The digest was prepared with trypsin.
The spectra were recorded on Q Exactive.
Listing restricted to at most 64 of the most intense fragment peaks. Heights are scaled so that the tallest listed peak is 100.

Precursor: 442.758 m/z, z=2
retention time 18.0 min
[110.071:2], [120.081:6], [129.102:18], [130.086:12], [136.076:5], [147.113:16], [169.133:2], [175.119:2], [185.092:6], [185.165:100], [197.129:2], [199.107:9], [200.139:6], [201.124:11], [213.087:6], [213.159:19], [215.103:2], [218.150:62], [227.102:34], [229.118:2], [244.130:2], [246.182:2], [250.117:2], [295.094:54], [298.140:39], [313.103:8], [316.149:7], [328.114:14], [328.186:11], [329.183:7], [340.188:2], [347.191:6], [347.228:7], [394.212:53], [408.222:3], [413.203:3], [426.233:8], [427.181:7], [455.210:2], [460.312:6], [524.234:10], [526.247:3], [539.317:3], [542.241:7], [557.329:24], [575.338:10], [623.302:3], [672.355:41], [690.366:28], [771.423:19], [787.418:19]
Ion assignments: a2 = 185.165, y2 = 218.150, y6 = 672.355, internal-PEA = 298.140, internal-PE = 227.102, y5 = 557.329, b2 = 213.159, y7 = 771.423, y1-H2O = 129.102, y1 = 147.113, y1-NH3 = 130.086, y2-NH3 = 201.124, b3 = 328.186, internal-PE-CO = 199.107, y4-H2O = 426.233, y3-H2O = 329.183, y3 = 347.191, y2-H2O = 200.139, y5-H2O = 539.317, internal-DI = 229.118, internal-VD = 215.103, internal-DIPE = 455.210, internal-IPE = 340.188
Best match: IVDIPEAK, probability 0.99
Backbone bonds with an ion: 6 of 7
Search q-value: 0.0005
Protein match: SMP-30/Gluconolactonase/LRE-like region domain-containing protein (AFUA_8G01980, Q4WBE2)
Precursor neutral mass: 883.501 Da
Order not fixed by the main ion series: I4-P5